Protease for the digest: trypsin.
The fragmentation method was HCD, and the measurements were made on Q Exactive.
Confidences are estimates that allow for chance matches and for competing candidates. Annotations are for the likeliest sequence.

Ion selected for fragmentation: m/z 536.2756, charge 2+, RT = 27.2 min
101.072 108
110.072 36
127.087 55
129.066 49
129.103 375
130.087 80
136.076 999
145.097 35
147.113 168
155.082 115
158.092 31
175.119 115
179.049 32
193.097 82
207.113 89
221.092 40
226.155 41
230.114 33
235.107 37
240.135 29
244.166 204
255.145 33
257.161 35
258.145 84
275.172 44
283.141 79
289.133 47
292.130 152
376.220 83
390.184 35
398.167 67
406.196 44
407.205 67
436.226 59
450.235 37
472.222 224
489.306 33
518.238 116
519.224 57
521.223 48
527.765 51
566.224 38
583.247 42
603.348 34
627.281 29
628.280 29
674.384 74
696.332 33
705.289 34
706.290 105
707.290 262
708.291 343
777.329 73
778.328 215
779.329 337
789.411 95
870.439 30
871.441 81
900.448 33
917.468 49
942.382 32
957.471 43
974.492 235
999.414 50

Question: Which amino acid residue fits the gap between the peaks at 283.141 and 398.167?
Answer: The gap amounts to 115.026; the matching residue is aspartate (D) at residue mass 115.027.

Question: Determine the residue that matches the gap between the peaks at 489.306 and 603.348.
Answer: Observed difference: 114.042. Matching residue: asparagine (N). Residue mass: 114.043.

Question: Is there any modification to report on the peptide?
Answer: Negative.

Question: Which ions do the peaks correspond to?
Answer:
imm(Q): 101.072
a2: 127.087
y1-H2O: 129.103
y1-NH3: 130.087
y1: 147.113
b2: 155.082
a3: 255.145
y2-H2O: 257.161
y2-NH3: 258.145
y2: 275.172
b3: 283.141
y3: 376.220
b4: 398.167
y8-H2O 2+: 450.235
y4: 489.306
p-NH3 2+: 527.765
b6-NH3: 566.224
b6: 583.247
y5: 603.348
y6: 674.384
b7: 696.332
y7: 789.411
y8-NH3: 900.448
y8: 917.468
y9-NH3: 957.471
y9: 974.492

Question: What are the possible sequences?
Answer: PGQDANLTQK (99%)

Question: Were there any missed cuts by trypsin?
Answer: There are none.